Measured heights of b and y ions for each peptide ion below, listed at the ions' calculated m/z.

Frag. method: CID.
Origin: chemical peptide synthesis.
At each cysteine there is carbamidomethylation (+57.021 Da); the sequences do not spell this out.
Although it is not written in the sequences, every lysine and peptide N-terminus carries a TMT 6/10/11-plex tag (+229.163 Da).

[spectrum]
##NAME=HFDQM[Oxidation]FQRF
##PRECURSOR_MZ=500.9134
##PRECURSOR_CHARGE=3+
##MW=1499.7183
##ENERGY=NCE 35
mass	Relative intensity	ion
166.086	0.11	y1
257.652	0.06	b2^2+
299.161	0.06	y4^2+
315.166	0.67	b3^2+
322.187	0.22	y2
367.229	0.36	b1
372.679	0.14	y5^2+
379.195	0.89	b4^2+
436.708	0.36	y6^2+
450.246	0.42	y3
452.713	1.00	b5^2+
514.298	0.14	b2
526.247	0.08	b6^2+
567.755	0.11	y8^2+
590.276	0.19	b7^2+
597.314	0.72	y4
629.324	0.42	b3
668.327	0.19	b8^2+
744.350	0.31	y5
757.383	0.17	b4
872.408	0.08	y6

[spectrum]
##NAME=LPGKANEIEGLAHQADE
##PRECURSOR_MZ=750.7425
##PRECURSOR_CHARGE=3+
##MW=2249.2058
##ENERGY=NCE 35
mass	Relative intensity	ion
343.254	0.10	b1
427.797	0.02	b4^2+
462.183	0.03	y4
463.315	0.01	b5^2+
520.337	0.03	b6^2+
584.858	0.16	b7^2+
599.242	0.10	y5
641.400	0.10	b8^2+
663.302	0.49	y12^2+
670.279	0.06	y6
705.922	0.27	b9^2+
734.432	0.25	b10^2+
783.363	0.01	y7
790.974	0.51	b11^2+
826.493	1.00	b12^2+
840.385	0.05	y8
895.022	0.30	b13^2+
954.487	0.24	y16^2+
969.427	0.01	y9
1039.666	0.02	b6
1082.511	0.01	y10

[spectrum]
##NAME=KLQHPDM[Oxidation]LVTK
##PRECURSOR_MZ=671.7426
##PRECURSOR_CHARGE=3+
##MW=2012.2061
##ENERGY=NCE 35
mass	Relative intensity	ion
376.276	0.21	y1
414.789	0.21	b3^2+
477.323	0.43	y2
483.318	0.50	b4^2+
524.799	0.14	y7^2+
576.392	0.29	y3
587.428	0.07	b1
589.358	1.00	b6^2+
657.358	0.29	y9^2+
689.476	0.14	y4
719.418	0.14	b8^2+
768.952	0.21	b9^2+
828.571	0.21	b3
836.511	0.21	y5
965.630	0.36	b4
1048.591	0.14	y7
1185.650	0.14	y8